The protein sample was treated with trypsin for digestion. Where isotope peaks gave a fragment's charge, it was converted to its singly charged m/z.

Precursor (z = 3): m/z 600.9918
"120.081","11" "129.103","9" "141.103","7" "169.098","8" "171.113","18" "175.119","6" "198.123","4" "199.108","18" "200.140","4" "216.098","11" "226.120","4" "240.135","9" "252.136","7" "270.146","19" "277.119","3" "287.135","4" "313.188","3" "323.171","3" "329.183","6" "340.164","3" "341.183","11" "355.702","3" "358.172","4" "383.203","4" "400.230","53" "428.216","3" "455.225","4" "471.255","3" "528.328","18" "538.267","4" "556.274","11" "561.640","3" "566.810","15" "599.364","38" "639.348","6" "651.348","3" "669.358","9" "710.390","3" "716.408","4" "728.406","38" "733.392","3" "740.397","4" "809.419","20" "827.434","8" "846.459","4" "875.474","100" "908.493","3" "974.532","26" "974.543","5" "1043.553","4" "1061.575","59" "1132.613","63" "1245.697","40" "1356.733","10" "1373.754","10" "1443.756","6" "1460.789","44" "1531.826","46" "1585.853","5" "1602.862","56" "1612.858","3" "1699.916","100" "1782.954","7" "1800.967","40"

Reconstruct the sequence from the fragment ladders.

At charge 3+, a precursor m/z of 600.9918 gives a neutral mass of 1799.954 Da.

y series (read from the C-terminus; start 19.018, water plus a proton):
y1 175.119: +156.101 = R
y3 400.230: +225.111 = tentatively P + Q, order unknown
y4 528.328: +128.098 = K
y5 599.364: +71.036 = A
y6 728.406: +129.042 = E
y7 875.474: +147.068 = F
y8 974.543: +99.069 = V
y9 1061.575: +87.032 = S
y10 1132.613: +71.038 = A
y11 1245.697: +113.084 = L/I
y12 1373.754: +128.057 = Q
y13 1460.789: +87.035 = S
y14 1531.826: +71.037 = A
y15 1602.862: +71.036 = A
y16 1699.916: +97.054 = P
From: last y ion; to: whole peptide (MH+); difference: 101.04 = T

b series, N-terminal end first, starting from the mass of a proton (1.007):
b2 199.108: +198.101 = tentatively P + T, order unknown
b3 270.146: +71.038 = A
b4 341.183: +71.037 = A
b5 428.216: +87.033 = S
b6 556.274: +128.058 = Q
b7 669.358: +113.084 = L/I
b8 740.397: +71.039 = A
b9 827.434: +87.037 = S

Reading, N- to C-terminus: TPAASQLASVFEAK[225.111 Da]R (unresolved stretches are given as masses). I and L are not distinguished.

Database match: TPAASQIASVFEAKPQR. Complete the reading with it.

Gap 225.111 -> PQ (225.111)
Total: 1799.953 Da calculated, 1799.954 Da from the precursor.

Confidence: 99%
Annotated peaks:
175.119,y1
400.230,y3
528.328,y4
599.364,y5
728.406,y6
875.474,y7
974.543,y8
1061.575,y9
1132.613,y10
566.810,y10++
1245.697,y11
1373.754,y12
1460.789,y13
1531.826,y14
1602.862,y15
1699.916,y16
199.108,b2
270.146,b3
341.183,b4
428.216,b5
556.274,b6
669.358,b7
740.397,b8
827.434,b9
383.203,y3-NH3
710.390,y6-H2O
355.702,y6-H2O++
1356.733,y12-NH3
1443.756,y13-NH3
252.136,b3-H2O
323.171,b4-H2O
538.267,b6-H2O
651.348,b7-H2O
809.419,b9-H2O
908.493,b10-H2O
171.113,a2
313.188,a4
1800.967,prec
141.103,int PA-CO
169.098,int PA
198.123,int PQ-CO
200.140,int AK
216.098,int SQ
226.120,int PQ
240.135,int PAA
277.119,int FE
287.135,int ASQ
329.183,int SQI
358.172,int AASQ
455.225,int PAASQ
120.081,immonium F